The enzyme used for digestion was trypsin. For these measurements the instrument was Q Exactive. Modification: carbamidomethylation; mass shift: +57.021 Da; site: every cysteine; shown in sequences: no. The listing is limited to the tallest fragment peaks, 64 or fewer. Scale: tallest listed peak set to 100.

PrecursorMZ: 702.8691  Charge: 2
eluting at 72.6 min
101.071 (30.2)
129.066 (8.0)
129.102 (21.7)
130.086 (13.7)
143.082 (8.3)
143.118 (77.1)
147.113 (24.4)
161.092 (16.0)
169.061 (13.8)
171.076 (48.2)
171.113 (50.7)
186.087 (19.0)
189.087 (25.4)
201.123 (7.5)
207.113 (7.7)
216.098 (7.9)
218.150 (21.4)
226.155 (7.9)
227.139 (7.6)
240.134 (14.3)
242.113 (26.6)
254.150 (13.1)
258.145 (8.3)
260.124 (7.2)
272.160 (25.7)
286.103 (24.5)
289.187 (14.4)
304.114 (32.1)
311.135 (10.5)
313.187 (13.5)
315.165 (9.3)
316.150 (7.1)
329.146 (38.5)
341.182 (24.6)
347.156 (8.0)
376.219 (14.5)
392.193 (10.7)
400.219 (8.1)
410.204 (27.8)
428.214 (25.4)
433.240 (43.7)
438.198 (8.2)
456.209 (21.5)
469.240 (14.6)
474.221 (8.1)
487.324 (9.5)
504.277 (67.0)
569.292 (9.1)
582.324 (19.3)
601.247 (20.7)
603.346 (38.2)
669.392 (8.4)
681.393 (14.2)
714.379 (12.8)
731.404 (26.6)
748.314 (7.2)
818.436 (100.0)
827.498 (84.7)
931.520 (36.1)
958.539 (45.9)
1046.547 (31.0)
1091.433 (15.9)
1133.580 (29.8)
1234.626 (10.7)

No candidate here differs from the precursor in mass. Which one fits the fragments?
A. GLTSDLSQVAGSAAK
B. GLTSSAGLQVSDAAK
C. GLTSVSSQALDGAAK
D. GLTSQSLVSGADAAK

(A)
Count of matched b and y ions: 16 for A, 8 for B, 8 for C and 8 for D.

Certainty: confident, 99%
Ions assigned: 147.113: y1; 218.150: y2; 289.187: y3; 376.219: y4; 433.240: y5; 504.277: y6; 603.346: y7; 731.404: y8; 818.436: y9; 931.520: y10; 1046.547: y11; 1133.580: y12; 1234.626: y13; 171.113: b2; 272.160: b3; 474.221: b5; 129.102: y1-H2O; 130.086: y1-NH3; 201.123: y2-NH3; 714.379: y8-NH3; 254.150: b3-H2O; 341.182: b4-H2O; 456.209: b5-H2O; 569.292: b6-H2O; 143.118: a2; 129.066: internal AG; 143.082: internal AA; 161.092: internal TS-CO; 171.076: internal TS-H2O; 189.087: internal TS; 216.098: internal SQ; 286.103: internal TSD-H2O; 304.114: internal TSD; 315.165: internal SQV; 316.150: internal SDL; 101.071: immonium Q